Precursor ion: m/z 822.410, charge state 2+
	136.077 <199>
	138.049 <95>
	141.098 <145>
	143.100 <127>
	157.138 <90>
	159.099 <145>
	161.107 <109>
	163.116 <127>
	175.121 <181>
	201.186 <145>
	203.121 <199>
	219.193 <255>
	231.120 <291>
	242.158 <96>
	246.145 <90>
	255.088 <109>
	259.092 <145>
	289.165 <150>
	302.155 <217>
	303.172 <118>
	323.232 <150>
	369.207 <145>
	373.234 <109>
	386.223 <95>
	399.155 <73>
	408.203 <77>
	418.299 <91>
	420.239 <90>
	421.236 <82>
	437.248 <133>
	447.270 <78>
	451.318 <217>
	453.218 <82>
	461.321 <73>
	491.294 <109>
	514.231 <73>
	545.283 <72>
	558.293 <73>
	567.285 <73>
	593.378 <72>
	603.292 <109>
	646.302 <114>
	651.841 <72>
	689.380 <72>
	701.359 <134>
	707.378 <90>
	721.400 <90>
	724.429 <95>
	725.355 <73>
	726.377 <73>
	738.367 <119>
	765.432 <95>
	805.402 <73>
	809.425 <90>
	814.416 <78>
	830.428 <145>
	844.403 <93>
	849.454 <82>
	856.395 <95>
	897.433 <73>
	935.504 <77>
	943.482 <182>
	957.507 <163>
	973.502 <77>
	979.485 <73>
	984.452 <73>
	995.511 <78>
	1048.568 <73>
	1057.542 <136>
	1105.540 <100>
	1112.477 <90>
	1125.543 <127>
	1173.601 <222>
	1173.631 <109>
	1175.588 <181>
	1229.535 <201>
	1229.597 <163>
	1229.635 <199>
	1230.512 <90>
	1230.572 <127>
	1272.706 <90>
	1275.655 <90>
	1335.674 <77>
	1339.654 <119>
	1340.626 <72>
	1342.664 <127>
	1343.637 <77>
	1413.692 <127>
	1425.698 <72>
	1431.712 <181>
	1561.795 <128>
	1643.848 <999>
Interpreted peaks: 175.121 y1 +R, 437.248 y3 +YV, 701.359 y5 +TY, 943.482 y7 +IE, 1057.542 y8 +N, 1229.597 y10 +GD, 1342.664 y11 +I, 1413.692 y12 +A, 231.120 b2 +VM, 302.155 b3 +A, 814.416 b8, 203.121 a2, 136.077 immonium Y
First choice: VMAIGDNIETYYVR
Certainty: 99%
Also possible: none close
Formula: C73H114N18O23S; Calculated mass: 1642.8025 Da; Intensity explained: 19%; Neutral mass: 1642.805 Da

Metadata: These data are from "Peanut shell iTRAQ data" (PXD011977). Sample origin: Arachis hypogaea. Experimental condition: run type: fraction series; material: shell; extract: high-pH reversed-phase peptide fraction; itraq channels: mixed treatment conditions. Digestion protease: trypsin. MS/MS acquired on TripleTOF 5600.